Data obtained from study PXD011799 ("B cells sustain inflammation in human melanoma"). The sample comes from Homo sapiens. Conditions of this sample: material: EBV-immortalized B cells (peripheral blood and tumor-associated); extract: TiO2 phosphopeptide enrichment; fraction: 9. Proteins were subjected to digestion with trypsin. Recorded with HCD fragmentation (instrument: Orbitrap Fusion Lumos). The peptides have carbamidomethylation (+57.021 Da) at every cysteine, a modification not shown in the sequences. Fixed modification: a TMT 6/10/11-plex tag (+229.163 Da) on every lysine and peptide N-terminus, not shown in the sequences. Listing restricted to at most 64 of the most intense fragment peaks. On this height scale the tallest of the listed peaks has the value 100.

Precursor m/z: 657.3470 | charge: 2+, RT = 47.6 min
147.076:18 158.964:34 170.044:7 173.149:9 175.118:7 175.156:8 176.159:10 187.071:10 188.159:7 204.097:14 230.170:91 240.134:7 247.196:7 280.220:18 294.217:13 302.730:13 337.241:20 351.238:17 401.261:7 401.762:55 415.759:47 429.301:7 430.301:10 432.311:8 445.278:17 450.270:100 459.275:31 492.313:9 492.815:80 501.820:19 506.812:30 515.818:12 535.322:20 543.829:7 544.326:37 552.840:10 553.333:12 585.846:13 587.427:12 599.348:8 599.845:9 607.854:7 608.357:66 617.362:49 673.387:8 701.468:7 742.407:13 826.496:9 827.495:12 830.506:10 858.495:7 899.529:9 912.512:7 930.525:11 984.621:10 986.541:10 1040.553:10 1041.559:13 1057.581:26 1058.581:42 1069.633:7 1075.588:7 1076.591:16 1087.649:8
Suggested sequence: KNES(+79.97)LGQ
Chance of being right: 0.99
Molecular formula: C47[13C]8H95N12[15N]2O20P | Calculated monoisotopic mass: 1312.6794 Da | Mass error: +0.1 ppm | Bonds covered: 5 of 6
Interpreted peaks: 147.076 [y1], 204.097 [y2], 587.427 [b1], 701.468 [b2], 830.506 [b3], 187.071 [y2-17], 899.529 [b4-98], 450.270 [b4-98^2], 506.812 [b5-98^2], 1069.633 [b6-98], 535.322 [b6-98^2], 608.357 [precursor-98^2], 230.170 [cleaved tag]